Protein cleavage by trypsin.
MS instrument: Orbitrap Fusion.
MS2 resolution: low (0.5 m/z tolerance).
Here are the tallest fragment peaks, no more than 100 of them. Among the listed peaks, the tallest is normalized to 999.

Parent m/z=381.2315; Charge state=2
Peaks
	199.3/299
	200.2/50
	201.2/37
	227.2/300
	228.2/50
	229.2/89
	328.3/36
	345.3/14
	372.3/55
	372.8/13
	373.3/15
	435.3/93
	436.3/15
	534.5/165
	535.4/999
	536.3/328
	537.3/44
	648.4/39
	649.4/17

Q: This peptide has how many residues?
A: The peptide is 7 residues long.

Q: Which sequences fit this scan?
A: LLYGPAK
Chance of being right: 0.98

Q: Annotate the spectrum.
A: a2 = 199.3, b2 = 227.2, y5 = 535.4, y5 iso1 = 536.3, y6 = 648.4, y6 iso1 = 649.4

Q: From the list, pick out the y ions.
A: y5 and y6.

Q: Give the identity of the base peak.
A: The ion at m/z 535.4 is y5, corresponding to the last 5 residues (YGPAK), charge 1+.

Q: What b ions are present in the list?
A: b2.

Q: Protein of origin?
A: Glutamate dehydrogenase (Blon_0011, B7GSG9, Bifidobacterium longum), residues 364 to 370.